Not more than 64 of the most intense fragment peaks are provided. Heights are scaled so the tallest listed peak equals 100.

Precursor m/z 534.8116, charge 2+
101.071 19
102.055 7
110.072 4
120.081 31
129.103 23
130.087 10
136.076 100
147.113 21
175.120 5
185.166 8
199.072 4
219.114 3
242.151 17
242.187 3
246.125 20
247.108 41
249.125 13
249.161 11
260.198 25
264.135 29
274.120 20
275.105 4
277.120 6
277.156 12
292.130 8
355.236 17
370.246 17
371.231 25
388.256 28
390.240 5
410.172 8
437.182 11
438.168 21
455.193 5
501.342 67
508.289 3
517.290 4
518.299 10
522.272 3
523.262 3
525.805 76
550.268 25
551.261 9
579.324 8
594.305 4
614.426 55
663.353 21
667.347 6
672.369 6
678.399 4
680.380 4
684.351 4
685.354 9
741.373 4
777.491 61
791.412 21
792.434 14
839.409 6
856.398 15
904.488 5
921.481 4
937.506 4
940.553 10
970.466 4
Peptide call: QYYLIQLK
ID confidence: 99%
Mods: none
Calculated mass: 1067.6015 Da
Precursor mass error: +6.7 ppm
Intensity explained: 74%
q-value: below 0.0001
From protein: Phenylacetate-coenzyme A ligase, putative (DVU_3253, Q726B2)
Location: 24-31
Fragment assignments:
147.11 → y(1)
260.20 → y(2)
388.26 → y(3)
501.34 → y(4)
614.43 → y(5)
777.49 → y(6)
940.55 → y(7)
292.13 → b(2)
455.19 → b(3)
129.10 → y(1)-H2O
130.09 → y(1)-NH3
242.19 → y(2)-H2O
370.25 → y(3)-H2O
371.23 → y(3)-NH3
274.12 → b(2)-H2O
275.11 → b(2)-NH3
437.18 → b(3)-H2O
438.17 → b(3)-NH3
550.27 → b(4)-H2O
663.35 → b(5)-H2O
791.41 → b(6)-H2O
904.49 → b(7)-H2O
101.07 → a(1)
264.14 → a(2)
525.81 → parent-H2O^2
242.15 → internal IQ
249.16 → internal YL-CO
277.16 → internal YL
355.24 → internal LIQ
390.24 → internal YLI
518.30 → internal YLIQ
136.08 → imm(Y)

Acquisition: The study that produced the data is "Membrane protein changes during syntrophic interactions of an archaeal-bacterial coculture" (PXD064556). The study covers Nitratidesulfovibrio vulgaris str. Hildenborough and Methanococcus maripaludis S2. Recorded for this sample: material: whole cells; medium: CCMA medium, anaerobic, 37 °C; time: stationary phase. The proteins underwent trypsin digestion. Which instrument and fragmentation? Orbitrap Exploris 480 and HCD.